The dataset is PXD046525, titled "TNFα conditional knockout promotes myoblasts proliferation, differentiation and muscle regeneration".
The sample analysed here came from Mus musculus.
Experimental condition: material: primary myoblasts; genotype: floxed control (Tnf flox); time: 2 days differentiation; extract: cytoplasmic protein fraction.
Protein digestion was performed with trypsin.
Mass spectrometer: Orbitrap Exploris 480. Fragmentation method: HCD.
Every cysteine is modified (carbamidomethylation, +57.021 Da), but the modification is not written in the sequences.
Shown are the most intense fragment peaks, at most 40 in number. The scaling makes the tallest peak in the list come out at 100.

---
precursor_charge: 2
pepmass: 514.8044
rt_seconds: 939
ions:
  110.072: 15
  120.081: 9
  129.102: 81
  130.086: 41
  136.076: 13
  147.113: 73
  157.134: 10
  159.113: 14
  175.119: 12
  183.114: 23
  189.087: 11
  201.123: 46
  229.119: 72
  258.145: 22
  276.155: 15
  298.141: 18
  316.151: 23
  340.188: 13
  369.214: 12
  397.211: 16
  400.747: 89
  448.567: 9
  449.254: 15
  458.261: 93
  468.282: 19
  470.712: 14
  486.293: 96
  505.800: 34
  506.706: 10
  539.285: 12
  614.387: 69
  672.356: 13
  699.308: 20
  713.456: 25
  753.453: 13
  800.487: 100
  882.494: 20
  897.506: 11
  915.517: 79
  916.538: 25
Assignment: LDSVKPLEK, probability 99%
Modified residues: none
Monoisotopic mass: 1027.5914 Da
Precursor error: +2.8 ppm
Matched intensity: 83%
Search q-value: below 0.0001
Protein: Arf-GAP with Rho-GAP domain, ANK repeat and PH domain-containing protein 1 (Arap1, Q4LDD4)
Precursor neutral mass: 1027.594 Da
Residues the ladder does not order: P6-L7
Explained peaks:
ion	m/z
y1-H2O	129.102
y1-NH3	130.086
y1	147.113
a2	201.123
b2	229.119
y2-H2O	258.145
y2	276.155
b3-H2O	298.141
b3	316.151
internal-PLE	340.188
b4-H2O	397.211
y7++	400.747
y8-H2O++	449.254
y8++	458.261
y4-H2O	468.282
y4	486.293
precursor-H2O++	505.800
y5	614.387
y6	713.456
b7	753.453
y7	800.487
b8	882.494
y8-H2O	897.506
y8	915.517